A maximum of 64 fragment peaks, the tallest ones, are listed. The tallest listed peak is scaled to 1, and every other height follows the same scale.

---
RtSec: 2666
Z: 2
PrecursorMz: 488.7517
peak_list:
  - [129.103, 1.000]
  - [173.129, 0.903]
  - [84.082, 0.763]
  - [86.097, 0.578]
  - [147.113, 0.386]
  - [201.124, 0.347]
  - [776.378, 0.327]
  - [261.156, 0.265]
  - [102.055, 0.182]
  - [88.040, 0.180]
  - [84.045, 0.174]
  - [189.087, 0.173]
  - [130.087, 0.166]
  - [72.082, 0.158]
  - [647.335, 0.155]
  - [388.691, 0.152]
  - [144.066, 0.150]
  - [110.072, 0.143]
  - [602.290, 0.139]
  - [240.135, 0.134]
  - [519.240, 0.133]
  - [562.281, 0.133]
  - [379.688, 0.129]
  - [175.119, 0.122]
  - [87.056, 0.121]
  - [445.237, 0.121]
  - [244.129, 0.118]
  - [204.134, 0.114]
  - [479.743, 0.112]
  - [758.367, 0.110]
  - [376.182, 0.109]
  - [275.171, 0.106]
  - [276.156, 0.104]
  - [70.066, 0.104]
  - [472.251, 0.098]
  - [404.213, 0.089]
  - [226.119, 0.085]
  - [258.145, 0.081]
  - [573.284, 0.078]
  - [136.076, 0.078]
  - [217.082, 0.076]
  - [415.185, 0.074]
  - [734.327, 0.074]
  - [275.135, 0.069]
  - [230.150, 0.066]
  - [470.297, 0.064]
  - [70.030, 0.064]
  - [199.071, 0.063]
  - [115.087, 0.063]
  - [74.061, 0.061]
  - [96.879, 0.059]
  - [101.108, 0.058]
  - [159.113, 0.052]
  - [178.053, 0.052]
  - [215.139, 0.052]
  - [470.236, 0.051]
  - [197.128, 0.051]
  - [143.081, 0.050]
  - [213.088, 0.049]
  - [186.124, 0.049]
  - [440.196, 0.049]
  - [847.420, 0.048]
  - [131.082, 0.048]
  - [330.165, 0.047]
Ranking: {"SLEKDEAGK": "almost certain"}
Mods: none | Elemental formula: C40H69N11O17 | Calculated mass: 975.4873 Da | Explained intensity: 67% | Backbone bonds with an ion: 8 of 8 | Protein match: Glutamine--tRNA ligase (GLN4, P13188) | Observed mass: 975.489 Da
Fragment assignments:
ion	m/z
imm E-H2O	84.045
imm K-NH3	84.082
imm L/I	86.097
imm D	88.040
imm K	101.108
imm E	102.055
y1-H2O	129.103
y1-NH3	130.087
y1	147.113
a2	173.129
y2-H2O	186.124
b2	201.124
y2	204.134
int KD	244.129
y3-NH3	258.145
y3	275.171
b3	330.165
y7-H2O²⁺	379.688
y7²⁺	388.691
y4	404.213
y8²⁺	445.237
precursor-H2O²⁺	479.743
y5	519.240
b5	573.284
y6	647.335
y7-H2O	758.367
y7	776.378

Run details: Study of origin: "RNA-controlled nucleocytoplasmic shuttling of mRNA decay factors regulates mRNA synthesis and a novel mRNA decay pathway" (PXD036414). Taxon: Saccharomyces cerevisiae. Digestion protease: trypsin. The instrument in this experiment was Q Exactive; ions were fragmented by HCD.